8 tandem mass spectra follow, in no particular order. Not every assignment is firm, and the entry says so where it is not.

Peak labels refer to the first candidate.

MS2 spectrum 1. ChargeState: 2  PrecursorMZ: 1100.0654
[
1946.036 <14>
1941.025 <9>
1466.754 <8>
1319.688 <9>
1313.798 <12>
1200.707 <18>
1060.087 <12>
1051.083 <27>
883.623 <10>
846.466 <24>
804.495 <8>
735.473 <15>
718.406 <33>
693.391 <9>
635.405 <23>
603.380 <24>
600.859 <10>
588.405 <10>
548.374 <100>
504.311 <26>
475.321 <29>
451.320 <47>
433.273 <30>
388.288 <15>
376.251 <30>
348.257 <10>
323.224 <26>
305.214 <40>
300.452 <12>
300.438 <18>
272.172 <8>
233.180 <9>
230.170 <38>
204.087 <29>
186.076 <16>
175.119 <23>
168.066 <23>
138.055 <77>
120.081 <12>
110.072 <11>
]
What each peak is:
F immonium: 120.08
cleaved tag: 305.21
b1: 433.27
y1: 451.32
b2: 504.31
y2: 548.37
b3: 603.38
y3: 635.41
b4: 718.41
b5: 846.47
precursor-98^2+: 1051.08
b10-98: 1319.69
b11-98: 1466.75
Peptide matches:
- (tmtpro)-QAVDQIS(ph)SGFFSPK(tmtpro) (prob. 0.65)
- (tmtpro)-QAVDQISS(ph)GFFSPK(tmtpro) (prob. 0.35)
Positional isomers that this scan does not fully resolve.

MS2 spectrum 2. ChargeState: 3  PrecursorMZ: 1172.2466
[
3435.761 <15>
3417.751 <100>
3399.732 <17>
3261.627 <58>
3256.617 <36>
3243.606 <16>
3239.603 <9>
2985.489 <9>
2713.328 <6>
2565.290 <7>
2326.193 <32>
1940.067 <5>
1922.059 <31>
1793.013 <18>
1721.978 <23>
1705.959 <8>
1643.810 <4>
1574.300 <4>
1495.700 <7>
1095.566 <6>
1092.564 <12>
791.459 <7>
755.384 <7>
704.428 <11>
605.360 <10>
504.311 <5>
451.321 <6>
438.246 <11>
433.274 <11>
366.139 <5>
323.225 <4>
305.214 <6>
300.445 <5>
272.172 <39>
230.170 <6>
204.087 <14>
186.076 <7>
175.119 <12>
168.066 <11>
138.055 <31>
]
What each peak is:
y1: 175.12
y2: 272.17
cleaved tag: 305.21
b1: 433.27
y4-98: 438.25
b2: 504.31
b3: 605.36
b4: 704.43
y7-98: 755.38
b5: 791.46
b7: 1092.56
y10-98: 1095.57
b12: 1495.70
y13-98: 1721.98
y14-98: 1793.01
y15-98: 1922.06
y23-98: 2713.33
Peptide matches:
- (tmtpro)-QATVSWDSGGSDEAPPK(tmtpro)PSRPGYPS(ph)PR (prob. 0.99)
Elemental formula: C138[13C]14H235N38[15N]4O51P
Explained intensity: 35%
Bond coverage: 9 of 26

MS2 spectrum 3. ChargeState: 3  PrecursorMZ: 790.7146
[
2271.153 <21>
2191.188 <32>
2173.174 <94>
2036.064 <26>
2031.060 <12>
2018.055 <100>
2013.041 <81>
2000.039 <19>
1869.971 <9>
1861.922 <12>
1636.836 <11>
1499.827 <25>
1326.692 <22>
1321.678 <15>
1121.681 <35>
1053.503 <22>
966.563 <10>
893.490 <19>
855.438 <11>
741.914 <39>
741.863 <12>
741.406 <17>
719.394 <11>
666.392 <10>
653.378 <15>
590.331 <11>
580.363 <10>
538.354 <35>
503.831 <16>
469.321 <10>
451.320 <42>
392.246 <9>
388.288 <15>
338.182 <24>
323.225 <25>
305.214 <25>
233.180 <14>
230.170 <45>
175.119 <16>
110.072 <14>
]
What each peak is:
cleaved tag: 305.21
y1: 451.32
b3^2+: 469.32
b4-98^2+: 503.83
y2: 538.35
y3: 653.38
y5: 855.44
y7-98: 1053.50
b5-98: 1121.68
Peptide matches:
- (tmtpro)-K(tmtpro)SLS(ph)DS(ph)ESDDSK(tmtpro) (prob. 0.90)
Elemental formula: C74[13C]21H161N17[15N]6O41P2
Explained intensity: 21%
Bond coverage: 5 of 11

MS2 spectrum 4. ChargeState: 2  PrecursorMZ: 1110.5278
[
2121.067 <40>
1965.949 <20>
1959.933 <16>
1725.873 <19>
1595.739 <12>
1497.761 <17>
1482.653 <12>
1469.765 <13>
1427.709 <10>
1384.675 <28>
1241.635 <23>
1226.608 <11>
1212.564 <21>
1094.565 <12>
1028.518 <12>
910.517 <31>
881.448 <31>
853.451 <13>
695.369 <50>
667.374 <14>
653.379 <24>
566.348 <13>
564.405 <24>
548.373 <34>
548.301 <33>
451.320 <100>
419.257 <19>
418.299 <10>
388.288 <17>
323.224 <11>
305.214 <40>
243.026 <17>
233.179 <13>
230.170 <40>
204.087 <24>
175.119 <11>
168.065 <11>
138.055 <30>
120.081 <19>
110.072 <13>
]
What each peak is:
F immonium: 120.08
cleaved tag: 305.21
b1: 419.26
y1: 451.32
b2: 548.30
y2: 566.35
y3: 653.38
a3: 667.37
b3: 695.37
a4: 853.45
b4: 881.45
y6: 910.52
b5: 1028.52
y8-98: 1094.57
b7-98: 1212.56
y9-98: 1241.64
y10-98: 1427.71
Peptide matches:
- (tmtpro)-NEFWFS(ph)DGSLSDK(tmtpro) (prob. 0.98)
Elemental formula: C85[13C]14H145N18[15N]4O33P
Explained intensity: 51%
Bond coverage: 9 of 12

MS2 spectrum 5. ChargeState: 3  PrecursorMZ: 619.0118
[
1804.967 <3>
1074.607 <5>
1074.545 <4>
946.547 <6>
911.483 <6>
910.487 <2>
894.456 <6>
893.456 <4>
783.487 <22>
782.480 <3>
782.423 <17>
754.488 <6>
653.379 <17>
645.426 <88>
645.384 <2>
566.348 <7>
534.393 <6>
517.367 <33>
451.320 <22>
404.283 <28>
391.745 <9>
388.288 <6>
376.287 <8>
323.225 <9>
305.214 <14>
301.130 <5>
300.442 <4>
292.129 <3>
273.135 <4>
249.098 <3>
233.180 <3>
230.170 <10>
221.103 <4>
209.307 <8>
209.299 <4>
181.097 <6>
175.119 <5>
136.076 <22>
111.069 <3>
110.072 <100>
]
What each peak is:
H immonium: 110.07
Y immonium: 136.08
internal HY-28: 273.14
internal YQ: 292.13
internal HY: 301.13
cleaved tag: 305.21
a1: 376.29
b4^2+: 391.75
b1: 404.28
y1: 451.32
b2: 517.37
y2: 566.35
b3: 645.43
y3: 653.38
a4: 754.49
y4: 782.42
b4: 782.48
y5-17: 893.46
y5: 910.49
Peptide matches:
- (tmtpro)-VLQHYQESDK(tmtpro) (prob. 0.99)
Elemental formula: C70[13C]14H133N17[15N]4O25
Explained intensity: 76%
Bond coverage: 9 of 9

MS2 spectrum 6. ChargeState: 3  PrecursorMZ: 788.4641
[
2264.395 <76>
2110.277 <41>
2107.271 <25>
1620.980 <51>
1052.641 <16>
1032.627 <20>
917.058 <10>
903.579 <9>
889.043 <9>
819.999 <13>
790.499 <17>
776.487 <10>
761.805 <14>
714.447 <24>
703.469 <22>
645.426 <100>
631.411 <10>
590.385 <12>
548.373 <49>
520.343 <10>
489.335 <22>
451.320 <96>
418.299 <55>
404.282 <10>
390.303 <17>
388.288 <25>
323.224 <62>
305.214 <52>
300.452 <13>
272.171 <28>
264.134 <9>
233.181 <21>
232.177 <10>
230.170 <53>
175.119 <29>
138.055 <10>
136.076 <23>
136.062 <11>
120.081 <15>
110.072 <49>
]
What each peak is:
cleaved tag: 305.21
a1: 390.30
b1: 418.30
y1: 451.32
b2: 489.34
internal SK(tmtpro): 520.34
y2: 548.37
b3: 590.39
y3: 645.43
b4: 703.47
y4-98: 714.45
b9^2+: 776.49
b5: 790.50
y11-98^2+: 889.04
b6: 903.58
b7: 1032.63
b10-98: 1620.98
Peptide matches:
- (tmtpro)-IATISLESK(tmtpro)S(ph)PPK(tmtpro) (prob. 0.98)
Elemental formula: C85[13C]21H183N18[15N]6O32P
Explained intensity: 50%
Bond coverage: 11 of 12

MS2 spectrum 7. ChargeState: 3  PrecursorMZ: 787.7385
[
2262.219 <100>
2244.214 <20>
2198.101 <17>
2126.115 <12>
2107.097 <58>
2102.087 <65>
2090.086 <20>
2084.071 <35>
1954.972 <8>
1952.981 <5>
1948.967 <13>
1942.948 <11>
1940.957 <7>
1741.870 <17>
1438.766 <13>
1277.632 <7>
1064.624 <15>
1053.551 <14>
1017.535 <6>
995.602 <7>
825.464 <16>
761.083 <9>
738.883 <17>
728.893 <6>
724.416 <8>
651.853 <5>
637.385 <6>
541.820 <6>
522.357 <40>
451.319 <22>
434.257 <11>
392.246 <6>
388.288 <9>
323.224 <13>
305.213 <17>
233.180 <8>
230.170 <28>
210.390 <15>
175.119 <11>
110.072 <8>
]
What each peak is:
cleaved tag: 305.21
b1: 434.26
y1: 451.32
y2: 522.36
b4^2+: 541.82
y3: 637.39
y4: 724.42
y5: 825.46
b3: 995.60
b4-18: 1064.62
b8-98: 1438.77
b11-98: 1741.87
Peptide matches:
- (tmtpro)-EK(tmtpro)EST(ph)GTDTSDAK(tmtpro) (prob. 0.50)
- (tmtpro)-EK(tmtpro)ESTGT(ph)DTSDAK(tmtpro) (prob. 0.40)
- (tmtpro)-EK(tmtpro)ES(ph)TGTDTSDAK(tmtpro) (prob. 0.05)
Positional isomers that this scan does not fully resolve.

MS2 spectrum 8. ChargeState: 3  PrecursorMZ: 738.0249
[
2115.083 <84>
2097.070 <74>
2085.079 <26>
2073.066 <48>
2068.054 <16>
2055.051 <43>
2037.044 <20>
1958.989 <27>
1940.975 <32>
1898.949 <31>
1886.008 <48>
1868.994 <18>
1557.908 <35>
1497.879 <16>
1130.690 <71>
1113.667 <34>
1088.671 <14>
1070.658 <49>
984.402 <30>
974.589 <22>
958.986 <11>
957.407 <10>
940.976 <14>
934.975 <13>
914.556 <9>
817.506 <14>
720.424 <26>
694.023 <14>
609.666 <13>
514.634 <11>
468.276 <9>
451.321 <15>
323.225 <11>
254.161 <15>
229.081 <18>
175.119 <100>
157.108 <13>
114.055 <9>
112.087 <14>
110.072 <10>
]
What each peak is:
R-17 immonium: 112.09
b1: 114.06
y1-18: 157.11
y1: 175.12
b2: 229.08
b10-98: 984.40
y10-17: 1113.67
y10: 1130.69
y14: 1557.91
y18-98: 1886.01
Peptide matches:
- (ac)-ADGS(ph)SDAAREPRPAPAPIRR (prob. 0.55)
- (ac)-ADGSS(ph)DAAREPRPAPAPIRR (prob. 0.35)
Positional isomers that this scan does not fully resolve.

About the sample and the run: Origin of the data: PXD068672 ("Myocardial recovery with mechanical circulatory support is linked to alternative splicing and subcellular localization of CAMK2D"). Organism of origin: Homo sapiens. The enzyme used for digestion was trypsin. Instrument of acquisition: Q Exactive HF-X. Processing: isotope clusters collapsed and converted to charge 1; other peaks left as measured.